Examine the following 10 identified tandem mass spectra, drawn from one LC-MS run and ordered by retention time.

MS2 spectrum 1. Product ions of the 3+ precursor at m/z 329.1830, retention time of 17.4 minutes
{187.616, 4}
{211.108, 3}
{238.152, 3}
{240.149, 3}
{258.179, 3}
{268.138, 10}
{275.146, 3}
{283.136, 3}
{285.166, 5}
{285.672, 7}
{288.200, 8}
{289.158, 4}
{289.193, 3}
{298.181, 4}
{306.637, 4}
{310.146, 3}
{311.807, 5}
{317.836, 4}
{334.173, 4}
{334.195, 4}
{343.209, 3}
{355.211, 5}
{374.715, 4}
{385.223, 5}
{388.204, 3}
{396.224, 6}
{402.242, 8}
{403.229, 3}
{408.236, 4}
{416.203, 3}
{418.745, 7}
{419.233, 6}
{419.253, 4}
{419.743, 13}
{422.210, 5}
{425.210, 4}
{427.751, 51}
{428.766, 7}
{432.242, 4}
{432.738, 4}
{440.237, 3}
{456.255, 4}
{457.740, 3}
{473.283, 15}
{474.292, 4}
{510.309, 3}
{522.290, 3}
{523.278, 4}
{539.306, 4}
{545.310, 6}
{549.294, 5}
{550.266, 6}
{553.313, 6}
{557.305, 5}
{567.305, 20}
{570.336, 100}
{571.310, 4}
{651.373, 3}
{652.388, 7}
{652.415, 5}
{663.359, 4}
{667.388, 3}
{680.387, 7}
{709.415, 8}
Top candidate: MQRPANLR
ID confidence: confident, 99%
Not ruled out: n/a
Elemental formula: C40H72N16O11S | Cleavages seen: 5 of 7
Ions assigned: y5 570.34 | y7²⁺ 427.75 | y4 473.28 | y6-NH3 709.42 | y3 402.24 | y2 288.20 | y5²⁺ 285.67 | int. PANL 396.22 | y7-NH3²⁺ 419.23 | y5-NH3 553.31 | int. QR 285.17 | y6-NH3²⁺ 355.21 | y3-NH3 385.22 | y4-NH3 456.26 | b3 416.20

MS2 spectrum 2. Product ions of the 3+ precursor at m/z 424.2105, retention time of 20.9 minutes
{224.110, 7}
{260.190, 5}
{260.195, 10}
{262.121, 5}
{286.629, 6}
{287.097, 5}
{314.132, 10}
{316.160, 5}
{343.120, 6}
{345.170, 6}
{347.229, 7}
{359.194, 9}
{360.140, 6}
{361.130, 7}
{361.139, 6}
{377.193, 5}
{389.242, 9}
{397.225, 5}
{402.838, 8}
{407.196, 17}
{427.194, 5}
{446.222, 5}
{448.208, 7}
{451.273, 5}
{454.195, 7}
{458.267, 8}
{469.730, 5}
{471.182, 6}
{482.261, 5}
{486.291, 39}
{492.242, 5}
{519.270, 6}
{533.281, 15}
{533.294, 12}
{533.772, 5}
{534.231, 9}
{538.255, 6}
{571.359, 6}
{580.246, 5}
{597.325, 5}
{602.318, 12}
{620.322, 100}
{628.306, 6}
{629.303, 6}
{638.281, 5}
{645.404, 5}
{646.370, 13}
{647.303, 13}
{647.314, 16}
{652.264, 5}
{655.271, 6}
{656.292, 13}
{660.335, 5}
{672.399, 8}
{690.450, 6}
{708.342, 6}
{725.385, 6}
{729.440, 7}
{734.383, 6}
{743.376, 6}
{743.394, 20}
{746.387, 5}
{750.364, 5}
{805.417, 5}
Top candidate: DAKPDEEPEIK
ID confidence: fairly confident, 90%
Not ruled out: n/a
Elemental formula: C54H87N13O22 | Cleavages seen: 4 of 10
Ions assigned: y4 486.29 | b6 656.29 | y2 260.20 | y3 389.24 | y5-H2O 597.33 | y8-H2O²⁺ 469.73 | y9-H2O²⁺ 533.77 | b6-H2O 638.28

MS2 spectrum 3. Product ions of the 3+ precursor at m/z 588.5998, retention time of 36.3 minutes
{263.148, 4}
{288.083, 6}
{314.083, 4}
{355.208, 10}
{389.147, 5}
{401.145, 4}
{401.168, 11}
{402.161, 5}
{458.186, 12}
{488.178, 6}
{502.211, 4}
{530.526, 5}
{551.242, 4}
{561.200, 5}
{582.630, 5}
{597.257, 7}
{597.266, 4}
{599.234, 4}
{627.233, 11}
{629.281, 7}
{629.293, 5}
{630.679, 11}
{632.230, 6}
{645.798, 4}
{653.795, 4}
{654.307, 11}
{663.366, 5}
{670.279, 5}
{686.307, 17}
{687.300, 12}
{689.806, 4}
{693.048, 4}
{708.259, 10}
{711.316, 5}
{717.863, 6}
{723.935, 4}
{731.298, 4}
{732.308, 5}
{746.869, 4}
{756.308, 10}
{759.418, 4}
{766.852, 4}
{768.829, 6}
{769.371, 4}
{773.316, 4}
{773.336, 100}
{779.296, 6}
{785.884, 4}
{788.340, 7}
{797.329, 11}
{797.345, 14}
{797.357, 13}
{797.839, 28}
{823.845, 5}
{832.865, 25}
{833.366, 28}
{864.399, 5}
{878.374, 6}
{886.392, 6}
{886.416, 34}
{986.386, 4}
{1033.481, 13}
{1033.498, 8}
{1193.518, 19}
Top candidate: VAGDDLC[Carbamidomethyl]FISGC[Carbamidomethyl]NHAK
ID confidence: confident, 99%
Not ruled out: n/a
Elemental formula: C73H114N22O25S2 | Cleavages seen: 12 of 15
Ions assigned: y7 773.34 | y8 886.42 | y15²⁺ isotope 833.37 | y15²⁺ 832.87 | y10 1193.52 | y6 686.31 | y14²⁺ 797.35 | y9 1033.48 | b5 458.19 | int. GDDL 401.17 | y7-NH3 756.31 | y3 355.21 | y5 629.28 | y14-H2O²⁺ 788.34 | b8 878.37 | y13²⁺ 768.83 | int. GDD 288.08 | y12²⁺ 711.32 | int. DLC[Carbamidomethyl] 389.15 | y15-H2O²⁺ 823.85 | y10²⁺ 597.27 | b7 731.30 | y11²⁺ 653.80

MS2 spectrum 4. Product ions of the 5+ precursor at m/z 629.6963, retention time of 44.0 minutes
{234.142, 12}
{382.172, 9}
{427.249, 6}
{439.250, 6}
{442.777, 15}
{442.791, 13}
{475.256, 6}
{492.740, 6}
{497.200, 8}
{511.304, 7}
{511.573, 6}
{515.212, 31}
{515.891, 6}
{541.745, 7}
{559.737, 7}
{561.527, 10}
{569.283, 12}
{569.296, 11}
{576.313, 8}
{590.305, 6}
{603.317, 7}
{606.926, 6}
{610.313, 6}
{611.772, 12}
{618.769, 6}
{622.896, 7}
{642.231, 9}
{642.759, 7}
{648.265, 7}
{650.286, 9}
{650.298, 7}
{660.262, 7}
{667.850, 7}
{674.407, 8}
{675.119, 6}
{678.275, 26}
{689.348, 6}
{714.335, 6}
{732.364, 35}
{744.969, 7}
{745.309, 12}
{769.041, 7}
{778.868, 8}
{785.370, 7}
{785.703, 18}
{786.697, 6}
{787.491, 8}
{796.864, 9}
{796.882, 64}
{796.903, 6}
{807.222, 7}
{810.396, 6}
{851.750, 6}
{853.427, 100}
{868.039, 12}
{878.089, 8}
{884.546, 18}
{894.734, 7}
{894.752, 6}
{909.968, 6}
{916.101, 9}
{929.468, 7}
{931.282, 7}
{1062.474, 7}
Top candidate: PSSQDYIDMDHEYGAHNYHPLEVVISK
ID confidence: fairly confident, 90%
Not ruled out: n/a
Elemental formula: C139H202N36O46S | Cleavages seen: 9 of 26
Ions assigned: b5 515.21 | b6 678.28 | y8 884.55 | y20³⁺ isotope 785.70 | y8²⁺ 442.78 | y2 234.14 | b4-H2O 382.17 | b5-H2O 497.20 | y7 787.49 | y6 674.41 | y15³⁺ 576.31 | b6-H2O 660.26 | y20³⁺ 785.37 | y9²⁺ 511.30

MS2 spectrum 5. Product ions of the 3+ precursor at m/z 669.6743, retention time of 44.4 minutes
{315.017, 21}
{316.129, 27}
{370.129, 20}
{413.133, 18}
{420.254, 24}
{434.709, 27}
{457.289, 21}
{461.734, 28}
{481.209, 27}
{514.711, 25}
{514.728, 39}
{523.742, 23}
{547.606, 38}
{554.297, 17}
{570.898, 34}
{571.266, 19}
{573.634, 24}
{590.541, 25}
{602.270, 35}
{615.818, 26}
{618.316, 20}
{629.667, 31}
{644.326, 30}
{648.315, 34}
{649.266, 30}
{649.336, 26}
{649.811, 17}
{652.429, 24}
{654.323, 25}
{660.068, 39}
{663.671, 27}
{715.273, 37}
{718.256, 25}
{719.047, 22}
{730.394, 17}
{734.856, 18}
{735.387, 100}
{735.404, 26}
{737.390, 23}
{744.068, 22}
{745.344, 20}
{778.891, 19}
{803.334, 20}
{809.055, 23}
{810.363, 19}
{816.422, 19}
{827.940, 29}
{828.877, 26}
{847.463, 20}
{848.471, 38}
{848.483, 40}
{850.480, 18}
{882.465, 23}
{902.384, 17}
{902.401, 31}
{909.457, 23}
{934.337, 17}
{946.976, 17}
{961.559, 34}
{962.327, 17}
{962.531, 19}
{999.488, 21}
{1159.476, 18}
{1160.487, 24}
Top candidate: VRDC[Carbamidomethyl]IEEGSLIDSISVSK
ID confidence: fairly confident, 90%
Not ruled out: n/a
Elemental formula: C83H143N23O32S | Cleavages seen: 5 of 17
Ions assigned: y7 735.39 | b9-H2O²⁺ 514.73 | y8 848.47 | y9 961.56 | b7 902.40 | b5 644.33 | parent-H2O³⁺ 663.67 | b9²⁺ 523.74 | b10-H2O²⁺ 571.27 | y14-NH3²⁺ 730.39

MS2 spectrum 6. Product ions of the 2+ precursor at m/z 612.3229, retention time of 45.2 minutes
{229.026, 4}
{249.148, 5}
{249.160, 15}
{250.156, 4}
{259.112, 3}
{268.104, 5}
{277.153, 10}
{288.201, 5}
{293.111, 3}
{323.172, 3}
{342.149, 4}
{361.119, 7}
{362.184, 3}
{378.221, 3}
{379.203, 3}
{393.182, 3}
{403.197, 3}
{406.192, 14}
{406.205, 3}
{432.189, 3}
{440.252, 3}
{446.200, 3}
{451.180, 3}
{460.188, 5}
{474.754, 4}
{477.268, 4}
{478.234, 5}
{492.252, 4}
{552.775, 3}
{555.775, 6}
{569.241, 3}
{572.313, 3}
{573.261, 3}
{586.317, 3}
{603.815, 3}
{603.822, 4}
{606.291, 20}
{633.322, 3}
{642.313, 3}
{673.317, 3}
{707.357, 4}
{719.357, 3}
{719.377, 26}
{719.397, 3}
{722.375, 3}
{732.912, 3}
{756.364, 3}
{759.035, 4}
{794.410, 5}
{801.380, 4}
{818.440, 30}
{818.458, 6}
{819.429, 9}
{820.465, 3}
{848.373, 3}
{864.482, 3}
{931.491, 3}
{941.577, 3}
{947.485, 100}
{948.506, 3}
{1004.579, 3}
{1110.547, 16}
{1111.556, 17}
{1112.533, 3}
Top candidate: IYEVLNDMVK
ID confidence: confident, 99%
Not ruled out: n/a
Elemental formula: C55H90N12O17S | Cleavages seen: 6 of 9
Ions assigned: y8 947.49 | y7 818.44 | y6 719.38 | y5 606.29 | y9 isotope 1111.56 | y9 1110.55 | a2 249.16 | b3 406.19 | b2 277.15 | int. NDM 361.12 | y9²⁺ 555.78 | int. NDMV 460.19 | y4 492.25 | parent-NH3²⁺ 603.82 | int. YE 293.11

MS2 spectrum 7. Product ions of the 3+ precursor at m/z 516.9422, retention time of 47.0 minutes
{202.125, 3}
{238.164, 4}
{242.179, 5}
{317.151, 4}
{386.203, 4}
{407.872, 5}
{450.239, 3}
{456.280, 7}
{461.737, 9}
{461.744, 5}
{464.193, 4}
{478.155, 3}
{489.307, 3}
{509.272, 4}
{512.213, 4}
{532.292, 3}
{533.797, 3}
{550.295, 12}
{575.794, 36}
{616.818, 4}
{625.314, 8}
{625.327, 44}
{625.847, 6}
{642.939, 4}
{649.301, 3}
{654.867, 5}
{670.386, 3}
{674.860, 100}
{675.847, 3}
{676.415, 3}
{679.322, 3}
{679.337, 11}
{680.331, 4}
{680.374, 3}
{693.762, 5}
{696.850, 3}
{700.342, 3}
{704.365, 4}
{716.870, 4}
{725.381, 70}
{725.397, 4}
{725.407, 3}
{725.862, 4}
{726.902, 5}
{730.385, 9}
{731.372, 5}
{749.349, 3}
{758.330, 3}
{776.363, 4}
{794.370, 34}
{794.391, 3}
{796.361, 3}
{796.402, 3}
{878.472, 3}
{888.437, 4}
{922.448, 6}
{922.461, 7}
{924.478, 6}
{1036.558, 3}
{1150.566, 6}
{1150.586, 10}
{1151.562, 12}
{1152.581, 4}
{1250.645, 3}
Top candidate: VTVVDIKDEFIDR
ID confidence: confident, 99%
Not ruled out: n/a
Elemental formula: C69H113N17O23 | Cleavages seen: 8 of 12
Ions assigned: y11²⁺ 674.86 | y12²⁺ 725.38 | y10²⁺ 625.33 | y9²⁺ 575.79 | y6 794.37 | y4 550.30 | y5 679.34 | y7²⁺ 461.74 | y7 922.46 | int. VDIK 456.28 | y9 1150.57 | y6-H2O 776.36 | y10-NH3²⁺ 616.82 | y12-NH3²⁺ 716.87 | y8-H2O²⁺ 509.27 | y3-NH3 386.20 | y11³⁺ 450.24 | y4-H2O 532.29

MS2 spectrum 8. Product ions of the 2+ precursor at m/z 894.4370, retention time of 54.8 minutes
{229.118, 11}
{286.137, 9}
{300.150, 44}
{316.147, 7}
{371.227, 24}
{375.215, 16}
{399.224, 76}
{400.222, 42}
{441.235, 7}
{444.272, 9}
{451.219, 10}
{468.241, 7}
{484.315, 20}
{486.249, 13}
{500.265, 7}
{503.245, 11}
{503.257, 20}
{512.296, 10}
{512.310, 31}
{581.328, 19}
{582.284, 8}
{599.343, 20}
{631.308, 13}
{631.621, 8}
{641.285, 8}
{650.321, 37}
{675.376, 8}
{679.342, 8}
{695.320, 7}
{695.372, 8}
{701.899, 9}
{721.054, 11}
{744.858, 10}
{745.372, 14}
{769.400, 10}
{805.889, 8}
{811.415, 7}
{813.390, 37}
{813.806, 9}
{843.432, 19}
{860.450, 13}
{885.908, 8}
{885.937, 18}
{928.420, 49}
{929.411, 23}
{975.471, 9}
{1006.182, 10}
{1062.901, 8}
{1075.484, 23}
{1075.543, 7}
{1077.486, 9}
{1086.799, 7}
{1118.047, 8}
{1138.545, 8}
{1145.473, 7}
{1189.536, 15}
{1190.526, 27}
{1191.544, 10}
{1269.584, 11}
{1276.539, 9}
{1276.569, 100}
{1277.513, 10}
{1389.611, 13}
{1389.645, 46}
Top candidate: IDAVISNFDYFEQAR
ID confidence: confident, 99%
Not ruled out: n/a
Elemental formula: C81H118N20O26 | Cleavages seen: 10 of 14
Ions assigned: y10 1276.57 | b4 399.22 | y7 928.42 | y11 1389.65 | b3 300.15 | y5 650.32 | y6 813.39 | b5 512.31 | a4 371.23 | y8 1075.48 | a5 484.32 | b6 599.34 | y4 503.26 | b6-H2O 581.33 | b8-NH3 843.43 | y9 1189.54 | b8 860.45 | b2 229.12 | y12²⁺ 744.86 | b9 975.47 | b10 1138.55 | parent-NH3²⁺ 885.91 | b7-H2O 695.37 | y11²⁺ 695.32

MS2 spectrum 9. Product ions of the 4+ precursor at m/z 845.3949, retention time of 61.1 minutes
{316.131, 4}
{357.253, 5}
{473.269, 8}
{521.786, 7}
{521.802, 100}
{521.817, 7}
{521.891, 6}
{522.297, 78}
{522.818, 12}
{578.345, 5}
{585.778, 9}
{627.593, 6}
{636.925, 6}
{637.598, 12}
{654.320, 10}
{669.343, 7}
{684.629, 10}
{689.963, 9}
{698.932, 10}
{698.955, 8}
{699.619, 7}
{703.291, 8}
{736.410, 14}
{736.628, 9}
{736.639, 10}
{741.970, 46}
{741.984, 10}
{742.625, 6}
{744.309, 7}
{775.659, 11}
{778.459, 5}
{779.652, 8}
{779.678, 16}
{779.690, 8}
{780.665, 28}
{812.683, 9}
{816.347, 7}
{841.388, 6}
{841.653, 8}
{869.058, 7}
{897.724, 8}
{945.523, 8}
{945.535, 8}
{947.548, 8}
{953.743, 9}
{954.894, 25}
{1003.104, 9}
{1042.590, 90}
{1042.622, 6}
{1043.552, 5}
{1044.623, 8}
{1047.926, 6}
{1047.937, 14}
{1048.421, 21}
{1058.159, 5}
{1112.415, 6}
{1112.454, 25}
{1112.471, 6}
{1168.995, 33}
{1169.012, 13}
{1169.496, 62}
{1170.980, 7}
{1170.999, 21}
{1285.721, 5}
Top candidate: C[Carbamidomethyl]RDDRPEIQC[Carbamidomethyl]WDNYWELPPASVSFPIK
ID confidence: fairly confident, 90%
Not ruled out: n/a
Elemental formula: C151H220N40O45S2 | Cleavages seen: 9 of 26
Ions assigned: y10²⁺ 521.80 | y10 1042.59 | b17²⁺ isotope 1169.50 | b16³⁺ 741.97 | b17²⁺ 1169.00 | b16²⁺ 1112.45 | b14²⁺ 954.89 | b17³⁺ 779.68 | b9²⁺ 585.78 | b15³⁺ 698.96 | y9 945.54 | b5 703.29 | y9²⁺ 473.27 | b12²⁺ 816.35 | b14³⁺ 636.93 | b15²⁺ 1047.93 | y3 357.25 | y11²⁺ 578.35 | int. WE 316.13

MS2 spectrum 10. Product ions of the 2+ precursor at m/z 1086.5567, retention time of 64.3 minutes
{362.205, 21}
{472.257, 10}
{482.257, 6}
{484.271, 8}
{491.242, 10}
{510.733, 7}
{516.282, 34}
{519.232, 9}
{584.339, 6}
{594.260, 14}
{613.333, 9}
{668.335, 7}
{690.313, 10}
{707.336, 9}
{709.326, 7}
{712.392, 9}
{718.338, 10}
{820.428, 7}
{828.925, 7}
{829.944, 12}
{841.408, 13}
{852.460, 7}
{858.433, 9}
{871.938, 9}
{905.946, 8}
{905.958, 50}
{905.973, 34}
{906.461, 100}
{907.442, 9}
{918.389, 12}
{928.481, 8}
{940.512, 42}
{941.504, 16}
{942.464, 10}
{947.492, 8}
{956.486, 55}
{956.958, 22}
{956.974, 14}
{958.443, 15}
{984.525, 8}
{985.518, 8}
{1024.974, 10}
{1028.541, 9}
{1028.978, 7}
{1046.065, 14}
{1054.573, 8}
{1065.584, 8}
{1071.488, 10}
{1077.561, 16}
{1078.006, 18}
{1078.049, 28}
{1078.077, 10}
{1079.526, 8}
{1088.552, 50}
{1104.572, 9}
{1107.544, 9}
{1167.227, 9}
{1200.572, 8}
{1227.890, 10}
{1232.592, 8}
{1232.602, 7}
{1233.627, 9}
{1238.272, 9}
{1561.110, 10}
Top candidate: LFTPGPVEVPEWILNEM[Oxidation]GK
ID confidence: confident, 99%
Not ruled out: n/a
Elemental formula: C101H154N22O29S | Cleavages seen: 9 of 18
Ions assigned: y16²⁺ isotope 906.46 | y17²⁺ 956.49 | y16²⁺ 905.96 | b9 940.51 | b5 516.28 | parent-NH3²⁺ 1078.05 | b3 362.21 | parent-H2O²⁺ 1077.56 | y5 594.26 | y6-NH3 690.31 | b6 613.33 | b7 712.39 | y6 707.34 | y17-H2O²⁺ 947.49 | y10 1232.60 | y7 820.43 | y14²⁺ 828.93

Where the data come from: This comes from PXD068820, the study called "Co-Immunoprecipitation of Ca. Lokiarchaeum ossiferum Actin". The sample was prepared from Candidatus Lokiarchaeum ossiferum. Sample conditions: material: formaldehyde-crosslinked cell lysate; treatment: IgG beads (control); extract: immunoprecipitation, on-bead digest. The digesting enzyme was trypsin. Measured on timsTOF HT.